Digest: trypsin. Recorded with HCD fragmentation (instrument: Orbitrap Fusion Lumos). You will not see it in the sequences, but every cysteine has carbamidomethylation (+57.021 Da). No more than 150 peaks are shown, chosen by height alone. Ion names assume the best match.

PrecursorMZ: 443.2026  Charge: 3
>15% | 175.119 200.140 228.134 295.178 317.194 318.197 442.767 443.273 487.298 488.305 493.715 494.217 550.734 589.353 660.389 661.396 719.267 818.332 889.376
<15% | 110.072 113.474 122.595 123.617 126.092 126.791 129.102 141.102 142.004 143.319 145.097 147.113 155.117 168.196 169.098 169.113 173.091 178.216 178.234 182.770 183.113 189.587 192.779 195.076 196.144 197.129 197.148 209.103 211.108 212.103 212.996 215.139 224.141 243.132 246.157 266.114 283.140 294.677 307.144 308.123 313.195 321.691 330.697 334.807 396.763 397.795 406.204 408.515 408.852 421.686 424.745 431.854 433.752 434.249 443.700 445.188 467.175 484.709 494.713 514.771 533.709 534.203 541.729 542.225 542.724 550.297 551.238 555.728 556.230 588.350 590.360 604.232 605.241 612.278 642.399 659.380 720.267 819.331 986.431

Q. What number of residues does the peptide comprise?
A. Length: 11 residues.

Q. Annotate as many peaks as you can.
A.
- imm H, 110.072
- y1-H2O, 129.102
- y1, 147.113
- a2, 200.140
- b2-NH3, 211.108
- b2, 228.134
- int(NPA), 283.140
- y2, 307.144
- y7^2, 445.188
- y3, 467.175
- y8-H2O^2, 484.709
- y8^2, 493.715
- y8^2 isotope, 494.217
- y9-H2O^2, 541.729
- y9-NH3^2, 542.225
- y9-NH3^2 isotope, 542.724
- y9^2, 550.734
- y9^2 isotope, 551.238
- y4, 604.232
- y4 isotope, 605.241
- y5, 719.267
- y5 isotope, 720.267
- y6, 818.332
- y6 isotope, 819.331
- y7, 889.376
- y8, 986.431

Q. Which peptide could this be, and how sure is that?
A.
1. NINPAVDHCCK, 99%

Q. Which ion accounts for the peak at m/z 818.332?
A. Identity of m/z 818.332: y6 - the last 6 residues (VDHCCK), charge 1+.

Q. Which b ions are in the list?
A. b2.

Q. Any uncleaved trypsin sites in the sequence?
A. The peptide contains none.